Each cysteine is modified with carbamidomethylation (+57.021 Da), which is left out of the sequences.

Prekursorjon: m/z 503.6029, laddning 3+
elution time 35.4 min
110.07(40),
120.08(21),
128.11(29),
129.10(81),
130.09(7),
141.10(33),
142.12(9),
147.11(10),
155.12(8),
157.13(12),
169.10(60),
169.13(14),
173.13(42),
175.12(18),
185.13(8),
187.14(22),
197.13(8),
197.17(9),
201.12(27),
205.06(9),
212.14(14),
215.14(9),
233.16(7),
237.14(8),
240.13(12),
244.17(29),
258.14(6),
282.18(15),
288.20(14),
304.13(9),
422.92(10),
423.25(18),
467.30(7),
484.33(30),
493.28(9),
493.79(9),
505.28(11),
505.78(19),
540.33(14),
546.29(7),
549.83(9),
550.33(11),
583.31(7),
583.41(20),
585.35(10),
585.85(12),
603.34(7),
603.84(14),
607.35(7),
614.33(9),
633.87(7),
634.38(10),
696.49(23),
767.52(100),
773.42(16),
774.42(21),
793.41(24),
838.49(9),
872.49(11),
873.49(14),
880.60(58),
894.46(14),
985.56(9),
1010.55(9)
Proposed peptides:
  M[Oxidation]GVPVHVNIEEIR, 90%
Chemical formula: C65H109N19O20S
Observed mass: 1507.787 Da
Order not shown by the fragments: M1-G2, P4-V5, N8-I9
Ion assignments: 110.07 H immonium | 175.12 y1 | 205.06 b2 | 240.13 b3-CH4SO | 288.20 y2 | 304.13 b3 | 505.28 y8++ | 546.29 y4 | 603.34 y10++ | 773.42 y6 | 872.49 y7

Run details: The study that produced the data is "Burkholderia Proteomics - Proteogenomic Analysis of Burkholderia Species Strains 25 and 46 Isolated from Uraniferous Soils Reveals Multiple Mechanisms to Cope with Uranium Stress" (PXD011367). In terms of species, the sample is from Burkholderia sp. H5.7(2011). Sample conditions: strain: SRS-46; genome: SAMN08567954; material: cells; treatment: untreated (no uranium); dose: 0 µM uranium; time: 1 day; medium: 4 M medium with 0.04% yeast extract. Digestion: trypsin. The mass spectrometer was Q Exactive.